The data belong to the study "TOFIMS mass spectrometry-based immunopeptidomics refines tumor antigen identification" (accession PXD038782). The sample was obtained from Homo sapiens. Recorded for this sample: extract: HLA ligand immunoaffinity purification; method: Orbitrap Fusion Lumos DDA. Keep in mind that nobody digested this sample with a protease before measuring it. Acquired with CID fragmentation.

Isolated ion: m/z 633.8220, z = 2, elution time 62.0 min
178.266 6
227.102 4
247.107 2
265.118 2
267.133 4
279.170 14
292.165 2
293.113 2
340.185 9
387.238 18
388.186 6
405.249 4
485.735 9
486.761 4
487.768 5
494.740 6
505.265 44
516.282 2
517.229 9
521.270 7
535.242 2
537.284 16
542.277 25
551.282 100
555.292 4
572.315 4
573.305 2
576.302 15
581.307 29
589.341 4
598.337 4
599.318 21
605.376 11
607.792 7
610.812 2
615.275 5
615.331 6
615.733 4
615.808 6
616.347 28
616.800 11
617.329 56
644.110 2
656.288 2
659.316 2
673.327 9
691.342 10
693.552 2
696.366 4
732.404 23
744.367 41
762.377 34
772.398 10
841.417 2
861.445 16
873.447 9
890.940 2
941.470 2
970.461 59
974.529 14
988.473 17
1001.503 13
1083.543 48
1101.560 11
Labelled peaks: 279.170 -> y2 +LF; 505.265 -> y4 +PE; 576.302 -> y5 +A; 732.404 -> y6 +R; 861.445 -> y7 +E; 974.529 -> y8 +L; 487.768 -> y8(2+); 293.113 -> b2 +EY; 535.242 -> b4 +LE; 691.342 -> b5 +R; 762.377 -> b6 +A; 988.473 -> b8 +PE; 494.740 -> b8(2+); 1101.560 -> b9 +L; 551.282 -> b9(2+); 388.186 -> b3-H2O; 517.229 -> b4-H2O; 673.327 -> b5-H2O; 744.367 -> b6-H2O; 841.417 -> b7-H2O; 970.461 -> b8-H2O; 485.735 -> b8-H2O(2+); 1083.543 -> b9-H2O; 542.277 -> b9-H2O(2+); 265.118 -> a2; 227.102 -> int(PE); 340.185 -> int(PEL)
Best hit: EYLERAPELF (secure, 99%)
PTMs: none; Precursor mass error: +0.2 ppm; Share of listed intensity explained: 63%; Bond coverage: 7 of 9; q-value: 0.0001; Taxon: Homo sapiens; Measured neutral mass: 1265.629 Da
Another precursor seems to contribute: RFPEELTQTF (2+), giving 267.133 -> y2; 659.316 -> b5; 772.398 -> b6; 873.447 -> b7; 1001.503 -> b8